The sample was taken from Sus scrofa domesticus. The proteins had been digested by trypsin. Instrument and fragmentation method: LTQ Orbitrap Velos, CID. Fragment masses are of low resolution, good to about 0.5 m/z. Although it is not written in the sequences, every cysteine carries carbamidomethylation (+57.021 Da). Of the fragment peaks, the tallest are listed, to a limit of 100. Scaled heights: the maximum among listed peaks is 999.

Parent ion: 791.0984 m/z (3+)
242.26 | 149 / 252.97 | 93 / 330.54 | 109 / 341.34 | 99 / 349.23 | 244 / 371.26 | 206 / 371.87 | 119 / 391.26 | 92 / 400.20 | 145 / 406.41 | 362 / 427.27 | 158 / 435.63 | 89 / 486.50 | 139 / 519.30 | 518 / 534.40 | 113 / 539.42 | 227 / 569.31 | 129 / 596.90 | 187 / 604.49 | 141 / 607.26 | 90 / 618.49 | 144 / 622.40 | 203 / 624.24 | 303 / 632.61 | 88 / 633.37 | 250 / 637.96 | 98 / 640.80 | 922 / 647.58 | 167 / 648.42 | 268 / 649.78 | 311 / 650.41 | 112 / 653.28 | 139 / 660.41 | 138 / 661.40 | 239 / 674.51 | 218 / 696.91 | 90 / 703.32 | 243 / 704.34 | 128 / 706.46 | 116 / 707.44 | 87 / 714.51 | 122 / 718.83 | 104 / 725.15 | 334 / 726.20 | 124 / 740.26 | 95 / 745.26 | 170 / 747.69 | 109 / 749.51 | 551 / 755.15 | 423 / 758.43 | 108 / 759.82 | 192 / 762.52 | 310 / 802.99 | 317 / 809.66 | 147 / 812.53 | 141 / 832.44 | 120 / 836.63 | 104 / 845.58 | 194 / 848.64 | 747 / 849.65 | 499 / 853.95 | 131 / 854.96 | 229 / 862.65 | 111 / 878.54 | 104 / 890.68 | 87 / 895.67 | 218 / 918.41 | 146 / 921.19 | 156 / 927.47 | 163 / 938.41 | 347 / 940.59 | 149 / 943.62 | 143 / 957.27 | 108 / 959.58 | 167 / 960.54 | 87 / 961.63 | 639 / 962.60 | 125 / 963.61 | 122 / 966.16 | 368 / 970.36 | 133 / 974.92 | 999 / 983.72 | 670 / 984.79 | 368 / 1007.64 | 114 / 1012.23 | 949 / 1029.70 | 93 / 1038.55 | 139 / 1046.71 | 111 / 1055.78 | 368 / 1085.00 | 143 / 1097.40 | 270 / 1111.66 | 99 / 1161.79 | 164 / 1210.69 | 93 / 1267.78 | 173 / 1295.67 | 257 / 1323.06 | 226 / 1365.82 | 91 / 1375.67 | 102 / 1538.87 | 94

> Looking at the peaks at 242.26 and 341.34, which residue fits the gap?
They sit 99.08 apart, and that matches valine (V) (residue mass 99.07).

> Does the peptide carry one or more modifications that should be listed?
No.

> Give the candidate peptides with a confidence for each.
LQVSPQKDVTNSLLVTELGSSR, 0.99

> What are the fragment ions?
{"242.26": "b2", "341.34": "b3", "349.23": "y3", "406.41": "y4", "519.30": "y5", "596.90": "b11-18^2+", "648.42": "y6", "649.78": "b12^2+", "749.51": "y7", "762.52": "b14^2+", "848.64": "y8", "849.65": "y8 isotope", "862.65": "b16^2+", "878.54": "b8-18", "943.62": "y9-18", "961.63": "y9", "962.60": "y9 isotope", "983.72": "b18^2+", "1012.23": "b19^2+", "1046.71": "b20-18^2+", "1055.78": "b20^2+", "1161.79": "y11", "1210.69": "b11"}

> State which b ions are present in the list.
b2, b3, b11, b12, b14, b16, b18, b19 and b20.